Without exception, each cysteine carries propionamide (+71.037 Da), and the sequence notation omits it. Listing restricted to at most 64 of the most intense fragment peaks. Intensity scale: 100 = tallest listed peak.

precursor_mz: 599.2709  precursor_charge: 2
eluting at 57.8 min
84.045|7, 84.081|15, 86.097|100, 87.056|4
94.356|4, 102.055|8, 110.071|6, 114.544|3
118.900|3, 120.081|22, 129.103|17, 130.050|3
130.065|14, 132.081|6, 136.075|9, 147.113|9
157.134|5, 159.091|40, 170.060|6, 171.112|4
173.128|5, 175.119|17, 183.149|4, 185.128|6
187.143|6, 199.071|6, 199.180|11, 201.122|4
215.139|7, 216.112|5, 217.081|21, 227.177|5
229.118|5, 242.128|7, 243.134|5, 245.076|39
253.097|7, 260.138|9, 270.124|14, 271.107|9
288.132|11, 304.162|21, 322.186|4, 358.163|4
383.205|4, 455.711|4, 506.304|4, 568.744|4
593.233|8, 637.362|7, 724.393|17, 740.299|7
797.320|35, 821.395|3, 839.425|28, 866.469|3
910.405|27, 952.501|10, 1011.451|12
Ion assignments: 175.119 = y1 | 304.162 = y2 | 593.233 = y4 | 740.299 = y5 | 797.320 = y6 | 910.405 = y7 | 455.711 = y7^2+ | 1011.451 = y8 | 288.132 = b2 | 270.124 = b2-18 | 383.205 = b3-18 | 260.138 = a2 | 171.112 = int(LG) | 187.143 = int(TL-28) | 215.139 = int(TL) | 217.081 = int(DE-28) | 245.076 = int(DE) | 84.045 = imm E-18 | 86.097 = imm L/I | 102.055 = imm E | 120.081 = imm F | 159.091 = imm W
Matches:
- WTLGFCDER (firm)
Modifications: only the fixed ones
Formula: C53H76N14O16S
Monoisotopic mass: 1196.5284 Da
Mass error: -1.0 ppm
Intensity explained: 61%
Cleavages seen: 7 of 8
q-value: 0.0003
Protein's organism: Bos taurus

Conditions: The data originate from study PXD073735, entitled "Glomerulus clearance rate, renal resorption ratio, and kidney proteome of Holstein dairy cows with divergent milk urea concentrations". This sample is of Bos taurus origin. Conditions of this sample: strain: German Holstein; material: kidney cortex and medulla; medium: total mixed ration, 15% crude protein. The sample was digested using trypsin. Run on Q Exactive HF.